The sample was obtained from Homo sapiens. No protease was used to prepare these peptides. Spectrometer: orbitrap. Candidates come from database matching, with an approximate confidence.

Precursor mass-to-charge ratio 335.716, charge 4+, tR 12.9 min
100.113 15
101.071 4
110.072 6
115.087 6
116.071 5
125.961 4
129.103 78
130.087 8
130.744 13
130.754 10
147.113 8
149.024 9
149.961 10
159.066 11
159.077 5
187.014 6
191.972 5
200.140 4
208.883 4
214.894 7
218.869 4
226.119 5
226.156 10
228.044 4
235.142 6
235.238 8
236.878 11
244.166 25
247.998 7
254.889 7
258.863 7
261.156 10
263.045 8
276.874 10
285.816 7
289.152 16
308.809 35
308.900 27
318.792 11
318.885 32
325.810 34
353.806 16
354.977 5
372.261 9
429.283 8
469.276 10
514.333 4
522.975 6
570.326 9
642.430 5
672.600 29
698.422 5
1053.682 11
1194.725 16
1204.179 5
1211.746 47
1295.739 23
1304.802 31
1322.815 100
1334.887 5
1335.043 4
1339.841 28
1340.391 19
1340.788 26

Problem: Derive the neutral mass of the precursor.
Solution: 1338.835 Da; that is (m/z − 1.00728) times 4.

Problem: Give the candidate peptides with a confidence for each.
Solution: KSAKKVKTPQPK (secure)

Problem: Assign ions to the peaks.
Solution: {"101.071": "imm(Q)", "129.103": "y1-H2O+", "130.087": "y1-NH3+", "147.113": "y1+", "226.156": "y2-H2O+", "235.142": "y4++", "244.166": "y2+", "469.276": "y4+", "570.326": "y5+", "642.430": "b6+", "698.422": "y6+", "1053.682": "y9+", "1194.725": "y11-NH3+", "1211.746": "y11+", "1339.841": "parent+"}

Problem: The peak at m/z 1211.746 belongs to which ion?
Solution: For m/z 1211.746, the assignment is y11+: the last 11 residues (SAKKVKTPQPK), charge 1+.

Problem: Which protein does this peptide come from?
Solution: Histone H1.3 (H1-3, P16402), residues 173 to 184.

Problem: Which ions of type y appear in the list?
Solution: y1, y2, y4, y5, y6, y9 and y11.

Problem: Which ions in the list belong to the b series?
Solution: b6.